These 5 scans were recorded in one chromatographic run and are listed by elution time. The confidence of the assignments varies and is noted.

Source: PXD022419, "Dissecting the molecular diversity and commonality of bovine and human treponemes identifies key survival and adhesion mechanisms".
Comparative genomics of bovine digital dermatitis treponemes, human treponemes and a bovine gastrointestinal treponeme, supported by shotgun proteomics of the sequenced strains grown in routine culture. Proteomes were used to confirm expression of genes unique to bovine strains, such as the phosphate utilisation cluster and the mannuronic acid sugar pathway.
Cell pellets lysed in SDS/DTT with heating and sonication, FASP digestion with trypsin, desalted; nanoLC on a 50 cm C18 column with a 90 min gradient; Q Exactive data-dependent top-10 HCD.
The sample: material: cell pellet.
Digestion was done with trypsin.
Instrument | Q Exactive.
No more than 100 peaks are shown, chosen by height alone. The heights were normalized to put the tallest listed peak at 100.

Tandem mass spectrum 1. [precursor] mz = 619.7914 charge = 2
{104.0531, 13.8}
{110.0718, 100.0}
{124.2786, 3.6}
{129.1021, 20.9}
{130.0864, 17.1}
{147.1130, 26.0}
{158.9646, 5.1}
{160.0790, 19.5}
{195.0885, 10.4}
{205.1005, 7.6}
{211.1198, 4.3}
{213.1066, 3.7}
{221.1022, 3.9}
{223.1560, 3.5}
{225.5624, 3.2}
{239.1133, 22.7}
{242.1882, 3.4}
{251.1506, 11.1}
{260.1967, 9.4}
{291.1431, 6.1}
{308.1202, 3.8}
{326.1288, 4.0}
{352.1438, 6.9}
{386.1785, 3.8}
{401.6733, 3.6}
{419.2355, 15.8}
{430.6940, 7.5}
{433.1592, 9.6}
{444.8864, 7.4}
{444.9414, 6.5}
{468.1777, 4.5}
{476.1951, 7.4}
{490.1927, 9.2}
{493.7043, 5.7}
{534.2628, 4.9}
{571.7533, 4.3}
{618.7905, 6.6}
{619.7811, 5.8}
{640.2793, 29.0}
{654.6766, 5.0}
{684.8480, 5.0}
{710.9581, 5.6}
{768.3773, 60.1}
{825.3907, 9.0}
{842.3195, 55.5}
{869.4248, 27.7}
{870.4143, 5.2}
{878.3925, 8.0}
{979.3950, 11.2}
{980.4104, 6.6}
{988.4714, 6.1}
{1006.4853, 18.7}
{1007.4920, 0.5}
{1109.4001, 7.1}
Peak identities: 147.11 y1 +K, 260.20 y2 +L, 534.26 y4 +D[Cation:Na]H, 768.38 y6 +PH, 869.42 y7 +T, 1006.49 y8 +H, 842.32 b7, 490.19 b8^2 +H, 129.10 y1-H2O, 130.09 y1-NH3, 242.19 y2-H2O, 988.47 y8-H2O, 352.14 b3-H2O, 205.10 a2, 211.12 internal-TH-CO, 221.10 internal-TH-H2O, 223.16 internal-HL-CO, 239.11 internal-TH, 251.15 internal-HL, 104.05 immonium M, 110.07 immonium H, 1007.49 y8 13C
Peptide call: MTHTPHDHLK, carrying a sodium ion in place of a proton (+21.982 Da) at an undetermined site
Assignment confidence: 90%
Other contenders: none
From protein: Ornithine carbamoyltransferase (HMPREF9195_01151, A0AA87TEX5)
Precursor neutral mass: 1237.568 Da

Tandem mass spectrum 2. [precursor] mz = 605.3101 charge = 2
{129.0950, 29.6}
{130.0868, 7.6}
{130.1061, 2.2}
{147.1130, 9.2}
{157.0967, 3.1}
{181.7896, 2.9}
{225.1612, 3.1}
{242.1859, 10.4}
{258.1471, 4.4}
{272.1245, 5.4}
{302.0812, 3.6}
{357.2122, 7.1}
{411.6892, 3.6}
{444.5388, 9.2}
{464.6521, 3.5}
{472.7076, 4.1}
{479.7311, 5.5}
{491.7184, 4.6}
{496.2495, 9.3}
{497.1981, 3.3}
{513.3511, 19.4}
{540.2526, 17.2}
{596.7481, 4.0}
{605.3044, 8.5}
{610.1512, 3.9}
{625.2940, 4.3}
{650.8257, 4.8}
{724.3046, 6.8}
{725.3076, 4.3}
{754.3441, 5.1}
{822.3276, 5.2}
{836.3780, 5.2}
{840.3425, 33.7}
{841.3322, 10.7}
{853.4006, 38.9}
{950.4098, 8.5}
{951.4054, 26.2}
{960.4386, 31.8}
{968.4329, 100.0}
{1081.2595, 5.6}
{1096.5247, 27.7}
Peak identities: 147.11 y1 +K, 625.29 y5, 754.34 y6 +E, 853.40 y7 +V, 968.43 y8 +D, 1096.52 y9 +K, 242.19 b2 +LK, 357.21 b3 +D, 130.09 y1-NH3, 258.15 y2-NH3, 836.38 y7-NH3, 950.41 y8-H2O, 951.41 y8-NH3, 540.25 y9-NH3^2, 225.16 b2-NH3, 605.30 precursor^2
Peptide call: LKDVEEAQQK with a sodium ion in place of a proton (+21.982 Da) (unlocalised)
Assignment confidence: 90%
Other contenders: none
Precursor neutral mass: 1208.606 Da

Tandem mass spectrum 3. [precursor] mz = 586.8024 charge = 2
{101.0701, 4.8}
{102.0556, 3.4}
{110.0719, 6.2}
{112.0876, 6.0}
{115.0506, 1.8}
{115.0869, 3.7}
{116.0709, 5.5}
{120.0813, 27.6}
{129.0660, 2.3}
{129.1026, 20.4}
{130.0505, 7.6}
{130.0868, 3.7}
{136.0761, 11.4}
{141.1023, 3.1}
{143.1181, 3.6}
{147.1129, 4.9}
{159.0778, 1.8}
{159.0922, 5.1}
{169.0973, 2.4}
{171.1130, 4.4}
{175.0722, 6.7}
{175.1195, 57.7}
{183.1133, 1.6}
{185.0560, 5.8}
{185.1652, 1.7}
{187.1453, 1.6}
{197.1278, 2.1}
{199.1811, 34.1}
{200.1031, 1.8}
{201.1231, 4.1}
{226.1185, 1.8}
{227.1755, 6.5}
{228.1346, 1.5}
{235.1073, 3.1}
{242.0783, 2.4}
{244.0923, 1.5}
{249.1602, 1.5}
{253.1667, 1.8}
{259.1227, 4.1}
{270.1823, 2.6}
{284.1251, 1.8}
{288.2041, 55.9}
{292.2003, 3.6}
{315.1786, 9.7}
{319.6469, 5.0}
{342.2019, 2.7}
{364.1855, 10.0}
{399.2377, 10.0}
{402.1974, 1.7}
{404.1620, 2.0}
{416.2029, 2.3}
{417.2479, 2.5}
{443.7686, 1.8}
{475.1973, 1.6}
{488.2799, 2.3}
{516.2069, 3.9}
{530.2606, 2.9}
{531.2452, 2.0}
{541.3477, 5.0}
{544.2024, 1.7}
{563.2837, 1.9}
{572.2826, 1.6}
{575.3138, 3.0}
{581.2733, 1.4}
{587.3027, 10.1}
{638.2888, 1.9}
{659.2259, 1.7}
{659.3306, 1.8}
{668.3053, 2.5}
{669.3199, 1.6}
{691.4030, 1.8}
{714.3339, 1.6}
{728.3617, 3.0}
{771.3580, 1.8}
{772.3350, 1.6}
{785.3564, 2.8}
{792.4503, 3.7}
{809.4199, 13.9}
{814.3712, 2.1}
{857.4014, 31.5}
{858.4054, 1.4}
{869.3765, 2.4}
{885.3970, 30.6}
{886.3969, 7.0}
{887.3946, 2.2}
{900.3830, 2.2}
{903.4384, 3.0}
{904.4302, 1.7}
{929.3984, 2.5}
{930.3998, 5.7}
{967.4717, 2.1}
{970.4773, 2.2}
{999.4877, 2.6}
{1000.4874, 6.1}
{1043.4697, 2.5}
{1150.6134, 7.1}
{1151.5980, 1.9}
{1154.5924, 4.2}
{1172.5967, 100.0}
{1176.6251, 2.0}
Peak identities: 175.12 y1 +R, 288.20 y2 +I, 417.25 y3 +E, 488.28 y4 +A, 575.31 y5 +S, 809.42 y7 +FS, 530.26 y9^2 +LD[Cation:Na], 227.18 b2 +LL, 364.19 b3 +D[Cation:Na], 885.40 b8, 399.24 y3-H2O, 929.40 y8-NH3, 199.18 a2, 857.40 a8, 1172.60 precursor, 102.06 immonium E, 112.09 immonium R-NH3, 120.08 immonium F, 858.41 a8 13C, 886.40 b8 13C, 887.39 b8 13C2
Peptide call: LLDFSSAEIR + a sodium ion in place of a proton (+21.982 Da) (site open)
Assignment confidence: 90%
Other contenders: none
From protein: Ornithine carbamoyltransferase (HMPREF9195_01151, A0AA87TEX5)
Precursor neutral mass: 1171.590 Da

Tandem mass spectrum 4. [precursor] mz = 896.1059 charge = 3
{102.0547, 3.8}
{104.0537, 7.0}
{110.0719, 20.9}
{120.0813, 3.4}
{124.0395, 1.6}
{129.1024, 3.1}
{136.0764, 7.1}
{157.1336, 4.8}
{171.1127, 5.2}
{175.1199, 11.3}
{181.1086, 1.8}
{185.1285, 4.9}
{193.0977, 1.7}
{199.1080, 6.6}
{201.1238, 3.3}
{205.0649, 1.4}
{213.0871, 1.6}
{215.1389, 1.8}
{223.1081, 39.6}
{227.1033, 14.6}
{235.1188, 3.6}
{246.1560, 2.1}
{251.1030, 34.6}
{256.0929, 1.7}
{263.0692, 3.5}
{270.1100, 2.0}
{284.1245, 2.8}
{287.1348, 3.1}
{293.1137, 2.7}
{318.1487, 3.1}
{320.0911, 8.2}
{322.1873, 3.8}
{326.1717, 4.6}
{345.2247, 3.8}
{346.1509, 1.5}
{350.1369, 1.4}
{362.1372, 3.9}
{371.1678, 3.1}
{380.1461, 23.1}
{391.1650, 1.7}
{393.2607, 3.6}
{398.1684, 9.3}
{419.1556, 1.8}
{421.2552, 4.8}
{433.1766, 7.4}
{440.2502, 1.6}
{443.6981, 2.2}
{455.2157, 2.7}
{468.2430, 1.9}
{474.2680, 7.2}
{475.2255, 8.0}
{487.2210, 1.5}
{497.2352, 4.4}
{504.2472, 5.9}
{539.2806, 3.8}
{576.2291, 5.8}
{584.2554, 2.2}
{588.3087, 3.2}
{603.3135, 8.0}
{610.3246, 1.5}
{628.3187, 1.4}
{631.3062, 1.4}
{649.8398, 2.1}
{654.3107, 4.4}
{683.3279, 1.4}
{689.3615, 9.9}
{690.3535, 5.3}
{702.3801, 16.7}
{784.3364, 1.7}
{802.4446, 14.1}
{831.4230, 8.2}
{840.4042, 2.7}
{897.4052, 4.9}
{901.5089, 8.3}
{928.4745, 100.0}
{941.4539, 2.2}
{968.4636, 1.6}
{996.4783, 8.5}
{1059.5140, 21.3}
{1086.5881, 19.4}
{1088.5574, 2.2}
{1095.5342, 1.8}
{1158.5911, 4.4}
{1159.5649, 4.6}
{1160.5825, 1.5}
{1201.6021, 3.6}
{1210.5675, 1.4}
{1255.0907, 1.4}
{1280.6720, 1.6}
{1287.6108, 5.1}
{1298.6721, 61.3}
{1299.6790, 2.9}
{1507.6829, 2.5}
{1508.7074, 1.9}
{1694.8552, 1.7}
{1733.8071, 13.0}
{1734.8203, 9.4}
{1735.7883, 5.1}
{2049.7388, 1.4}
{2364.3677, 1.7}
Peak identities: 175.12 y1 +R, 246.16 y2 +A, 345.22 y3 +V, 474.27 y4 +E, 603.31 y5 +E, 702.38 y6 +V, 831.42 y7 +E, 928.47 y8 +P, 1059.51 y9 +M, 1158.59 y10 +V, 1733.81 y15, 171.11 b2 +LG, 318.15 b3 +M[Oxidation], 433.18 b4 +D, 631.31 b6 +VV, 468.24 b5-CH4SO, 1160.58 b11-H2O, 284.12 internal-PEG, 320.09 internal-GM[Oxidation]D, 322.19 internal-LAH, 326.17 internal-PEV, 350.14 internal-EGY, 362.14 internal-M[Oxidation]DV, 421.26 internal-VLAH, 455.22 internal-PEVE, 576.23 internal-PEGYE, 584.26 internal-PEVEE, 683.33 internal-PEVEEV, 102.05 immonium E, 104.05 immonium M, 110.07 immonium H, 136.08 immonium Y, 1734.82 y15 13C
Peptide call: LGM[Oxidation]DVVLAHPEGYEVMPEVEEVAR at M+1
Assignment confidence: 99%
Other contenders: none
From protein: Carbamoyltransferase YgeW (HMPREF9195_00459, A0AA87TH88)
Precursor neutral mass: 2685.296 Da (M+1 peak)
Stretches of unproven order: L1-G2, L7-H9, P10-E14

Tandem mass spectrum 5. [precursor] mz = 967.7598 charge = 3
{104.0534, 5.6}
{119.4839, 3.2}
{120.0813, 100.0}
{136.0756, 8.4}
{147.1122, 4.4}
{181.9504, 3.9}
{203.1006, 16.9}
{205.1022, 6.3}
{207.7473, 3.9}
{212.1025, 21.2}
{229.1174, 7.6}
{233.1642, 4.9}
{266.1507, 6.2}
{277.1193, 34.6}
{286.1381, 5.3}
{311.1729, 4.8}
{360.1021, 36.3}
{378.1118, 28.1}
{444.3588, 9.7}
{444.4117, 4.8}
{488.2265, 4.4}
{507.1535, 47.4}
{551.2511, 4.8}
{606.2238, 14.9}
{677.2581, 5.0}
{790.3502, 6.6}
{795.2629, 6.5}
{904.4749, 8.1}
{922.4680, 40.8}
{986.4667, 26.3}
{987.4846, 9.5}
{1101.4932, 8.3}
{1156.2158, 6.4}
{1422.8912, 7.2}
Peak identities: 147.11 y1 +K, 488.23 y4 +M[Oxidation]GH, 790.35 y7 +SSQ, 986.47 y9 +PV, 1101.49 y10 +D, 551.25 y10^2, 378.11 b3 +C[Pyro-carbamidomethyl]SF, 507.15 b4 +E, 606.22 b5 +V, 677.26 b6 +A, 922.47 y9-CH4SO, 360.10 b3-H2O, 229.12 internal-EV, 277.12 internal-FE, 286.14 internal-DLG, 104.05 immonium M, 120.08 immonium F
Peptide call: C[Pyro-carbamidomethyl]SFEVAAMDLGMGSTFLDPVSSQM[Oxidation]GHK
Assignment confidence: 40%
Other contenders: other (60%)
Precursor neutral mass: 2900.258 Da